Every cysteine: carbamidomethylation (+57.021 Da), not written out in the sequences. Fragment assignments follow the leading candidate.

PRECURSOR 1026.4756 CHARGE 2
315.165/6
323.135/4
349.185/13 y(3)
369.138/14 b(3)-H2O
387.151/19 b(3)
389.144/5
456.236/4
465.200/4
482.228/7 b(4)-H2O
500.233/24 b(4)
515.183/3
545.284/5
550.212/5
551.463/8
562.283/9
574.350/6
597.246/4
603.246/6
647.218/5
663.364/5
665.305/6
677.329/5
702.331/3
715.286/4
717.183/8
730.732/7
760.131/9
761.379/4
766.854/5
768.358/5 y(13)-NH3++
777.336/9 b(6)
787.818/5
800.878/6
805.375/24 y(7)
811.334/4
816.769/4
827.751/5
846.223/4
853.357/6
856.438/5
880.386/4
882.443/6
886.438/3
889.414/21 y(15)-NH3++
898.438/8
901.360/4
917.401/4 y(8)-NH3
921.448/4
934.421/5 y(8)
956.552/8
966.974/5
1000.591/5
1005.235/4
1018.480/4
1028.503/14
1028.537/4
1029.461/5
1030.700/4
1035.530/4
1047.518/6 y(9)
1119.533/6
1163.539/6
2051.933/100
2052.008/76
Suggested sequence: EQEIYNIDLEENNVSSR - 90%
Modifications: none
Elemental formula: C85H134N24O35
Calculated monoisotopic mass: 2050.9443 Da
Protein match: Dicarboxylic amino acid permease (DIP5, P53388)
Protein positions: 40-56
Protein's organism: Saccharomyces cerevisiae
Neutral mass: 2050.937 Da
Order not shown by the fragments: E1-E3, Y5-N6, I7-D8, E11-V14, S15-R17

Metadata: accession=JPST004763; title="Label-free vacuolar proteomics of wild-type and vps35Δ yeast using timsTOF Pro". Sample origin: Saccharomyces cerevisiae. The sample: strain: BY4741; material: isolated vacuoles; genotype: vps35 deletion; time: stationary phase. The protein sample was treated with trypsin for digestion. The data come from timsTOF Pro.